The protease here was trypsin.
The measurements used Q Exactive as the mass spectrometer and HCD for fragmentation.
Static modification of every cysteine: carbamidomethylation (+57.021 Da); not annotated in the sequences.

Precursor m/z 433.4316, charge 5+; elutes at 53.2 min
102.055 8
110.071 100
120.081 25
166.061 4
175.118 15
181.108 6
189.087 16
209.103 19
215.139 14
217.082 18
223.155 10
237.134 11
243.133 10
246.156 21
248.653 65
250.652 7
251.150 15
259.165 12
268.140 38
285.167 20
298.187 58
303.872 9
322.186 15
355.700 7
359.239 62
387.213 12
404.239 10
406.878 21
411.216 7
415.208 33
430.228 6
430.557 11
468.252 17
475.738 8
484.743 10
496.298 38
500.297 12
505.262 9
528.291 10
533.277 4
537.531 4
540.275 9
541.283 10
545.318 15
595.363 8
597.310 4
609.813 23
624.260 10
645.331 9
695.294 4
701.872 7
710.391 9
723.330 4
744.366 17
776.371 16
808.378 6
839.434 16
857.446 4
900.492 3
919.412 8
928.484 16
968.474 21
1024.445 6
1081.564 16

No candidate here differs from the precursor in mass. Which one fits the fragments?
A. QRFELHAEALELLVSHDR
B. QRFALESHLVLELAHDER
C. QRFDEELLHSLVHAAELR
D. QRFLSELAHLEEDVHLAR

Answer: D (QRFLSELAHLEEDVHLAR).

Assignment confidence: 99%
Peak assignments: Imm-E (102.06), Imm-H (110.07), Imm-F (120.08), y1 (175.12), AH-CO internal (181.11), SE-CO internal (189.09), AH internal (209.10), EL-CO internal (215.14), SE internal (217.08), HL-CO internal (223.16), VH internal (237.13), EL internal (243.13), y2 (246.16), y4^2 (248.65), HL internal (251.15), b2-NH3 (268.14), b2 (285.17), y5^2 (298.19), LAH internal (322.19), y6^2 (355.70), y3 (359.24), a3 (404.24), y10^3 (406.88), y7-H2O^2 (411.22), b3-NH3 (415.21), y11^3 (430.56), y12^3 (468.25), y8-H2O^2 (475.74), y8^2 (484.74), y4 (496.30), b4-NH3 (528.29), b9-NH3^2 (533.28), y14^3 (540.28), y9^2 (541.28), b4 (545.32), y5 (595.36), y10^2 (609.81), y11^2 (645.33), y12^2 (701.87), y6 (710.39), b6-NH3 (744.37), b13-NH3^2 (776.37), y7 (839.43), b7-NH3 (857.45), b8-NH3 (928.48), y8 (968.47), y9 (1081.56)